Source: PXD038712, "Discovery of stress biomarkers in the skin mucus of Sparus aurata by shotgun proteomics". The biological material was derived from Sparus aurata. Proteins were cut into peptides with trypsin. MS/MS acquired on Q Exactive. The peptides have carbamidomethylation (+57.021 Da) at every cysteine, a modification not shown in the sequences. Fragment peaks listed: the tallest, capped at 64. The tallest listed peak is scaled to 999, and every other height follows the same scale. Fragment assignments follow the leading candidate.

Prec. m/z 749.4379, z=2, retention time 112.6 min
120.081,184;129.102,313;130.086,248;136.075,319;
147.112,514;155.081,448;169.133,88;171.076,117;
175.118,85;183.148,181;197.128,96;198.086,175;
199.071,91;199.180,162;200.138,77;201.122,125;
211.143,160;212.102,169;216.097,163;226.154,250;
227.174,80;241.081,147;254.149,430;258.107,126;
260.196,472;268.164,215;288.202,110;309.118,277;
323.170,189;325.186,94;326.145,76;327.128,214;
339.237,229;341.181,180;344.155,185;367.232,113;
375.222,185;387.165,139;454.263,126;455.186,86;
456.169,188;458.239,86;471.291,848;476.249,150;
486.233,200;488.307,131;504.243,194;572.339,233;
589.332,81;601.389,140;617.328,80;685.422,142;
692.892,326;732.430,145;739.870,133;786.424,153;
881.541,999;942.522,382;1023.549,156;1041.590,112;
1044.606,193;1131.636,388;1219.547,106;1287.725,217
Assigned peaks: 881.541 = y8 | 471.291 = y4 | 147.112 = y1 | 260.196 = y2 | 155.081 = internal-PG | 254.149 = internal-PGV | 1131.636 = y10 | 692.892 = y13 2+ | 136.075 = imm. Y | 129.102 = y1-H2O | 130.086 = y1-NH3 | 572.339 = y5 | 339.237 = a4 | 1287.725 = y12 | 268.164 = b3 | 504.243 = internal-PGVSY | 1044.606 = y9 | 183.148 = a2 | 341.181 = internal-PGVS | 212.102 = internal-PN | 211.143 = b2 | 685.422 = y6 | 454.263 = b5 | 367.232 = b4 | 197.128 = internal-PV | 325.186 = internal-PNL | 169.133 = internal-PV-CO | 589.332 = a6 | 617.328 = b6
Top hit: IPGVSYPVLTPNLK 0.99
Mods: none
Chemical formula: C71H116N16O19
Monoisotopic mass: 1496.8603 Da
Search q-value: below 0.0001
From protein: hydroxymethylglutaryl-CoA lyase (HMGCL, A0A671W7H6)
Looks chimeric with: QSQEYQMLLDIK, charge 2, m/z 748.38; its peaks: 216.097 = b2 | 344.155 = b3 | 375.222 = y3 | 488.307 = y4 | 601.389 = y5 | 732.430 = y6 | 1023.549 = y8